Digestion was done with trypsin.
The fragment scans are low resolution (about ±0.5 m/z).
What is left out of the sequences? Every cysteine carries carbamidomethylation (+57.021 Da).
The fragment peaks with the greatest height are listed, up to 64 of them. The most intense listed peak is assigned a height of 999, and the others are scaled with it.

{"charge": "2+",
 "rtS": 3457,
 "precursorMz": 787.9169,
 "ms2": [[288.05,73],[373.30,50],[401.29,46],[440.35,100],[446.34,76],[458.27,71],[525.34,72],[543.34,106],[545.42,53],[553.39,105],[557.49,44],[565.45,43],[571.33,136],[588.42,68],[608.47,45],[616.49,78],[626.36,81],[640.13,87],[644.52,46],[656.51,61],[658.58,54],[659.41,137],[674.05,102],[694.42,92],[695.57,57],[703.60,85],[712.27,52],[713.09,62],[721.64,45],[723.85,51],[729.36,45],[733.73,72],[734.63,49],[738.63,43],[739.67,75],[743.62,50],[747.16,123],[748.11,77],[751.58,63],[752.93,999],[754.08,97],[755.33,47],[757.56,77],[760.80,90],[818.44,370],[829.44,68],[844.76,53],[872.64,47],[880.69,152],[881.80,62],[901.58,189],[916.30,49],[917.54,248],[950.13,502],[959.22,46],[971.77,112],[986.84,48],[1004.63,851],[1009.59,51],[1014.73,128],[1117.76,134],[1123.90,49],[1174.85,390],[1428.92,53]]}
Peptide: TADIGISVDSAVDIAK
How sure: very strong
Mods: none
Elemental formula: C67H115N17O26
Calculated monoisotopic mass: 1573.8199 Da
Precursor mass error: -0.4 ppm
Share of listed intensity explained: 43%
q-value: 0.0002
Ions assigned: 1004.63 y10, 1174.85 y12, 818.44 y8, 917.54 y9, 571.33 b6, 1117.76 y11, 543.34 a6, 553.39 b6-H2O, 440.35 b5-H2O, 703.60 y7, 616.49 y6, 757.56 b8, 446.34 y4, 739.67 b8-H2O, 288.05 b3, 458.27 b5, 658.58 b7, 1428.92 b15, 545.42 y5, 373.30 a4, 872.64 b9, 401.29 b4, 644.52 y13^2+